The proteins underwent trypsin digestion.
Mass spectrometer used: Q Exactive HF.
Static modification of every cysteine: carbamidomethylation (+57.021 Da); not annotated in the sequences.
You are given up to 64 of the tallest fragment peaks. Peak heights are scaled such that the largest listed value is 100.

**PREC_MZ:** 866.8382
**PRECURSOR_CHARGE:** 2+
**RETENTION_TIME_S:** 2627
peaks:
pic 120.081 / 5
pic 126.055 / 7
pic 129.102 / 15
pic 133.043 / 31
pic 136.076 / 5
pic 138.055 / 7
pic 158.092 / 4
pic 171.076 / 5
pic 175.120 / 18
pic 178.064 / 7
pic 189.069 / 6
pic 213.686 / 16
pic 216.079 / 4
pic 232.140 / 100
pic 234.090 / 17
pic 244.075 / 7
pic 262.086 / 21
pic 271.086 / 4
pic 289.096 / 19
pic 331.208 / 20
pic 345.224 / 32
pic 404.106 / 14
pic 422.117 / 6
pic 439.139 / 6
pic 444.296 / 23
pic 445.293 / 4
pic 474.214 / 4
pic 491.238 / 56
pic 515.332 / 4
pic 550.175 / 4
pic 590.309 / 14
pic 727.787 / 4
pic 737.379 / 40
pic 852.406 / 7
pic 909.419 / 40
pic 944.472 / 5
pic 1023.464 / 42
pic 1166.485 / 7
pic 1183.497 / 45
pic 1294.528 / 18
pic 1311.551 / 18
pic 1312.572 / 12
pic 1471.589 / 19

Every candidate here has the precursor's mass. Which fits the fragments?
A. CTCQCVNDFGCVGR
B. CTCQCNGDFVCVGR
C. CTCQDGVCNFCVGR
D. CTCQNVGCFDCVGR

B
Tally of matched b and y ions: 11 for A, 15 for B, 10 for C and 10 for D.

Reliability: confident, 99%
Peak annotations:
mz,ion
232.140,y2
491.238,y4
1183.497,y10
1023.464,y9
909.419,y8
737.379,y6
133.043,a1
262.086,b2
331.208,y3
289.096,int(CQ)
1471.589,y12
1294.528,y11-NH3
175.120,y1
1311.551,y11
234.090,a2
404.106,b3-H2O
590.309,y5
244.075,b2-H2O
852.406,y7
1166.485,y10-NH3
422.117,b3
120.081,imm. F
727.787,y12-NH3^2
550.175,b4
474.214,y4-NH3
158.092,y1-NH3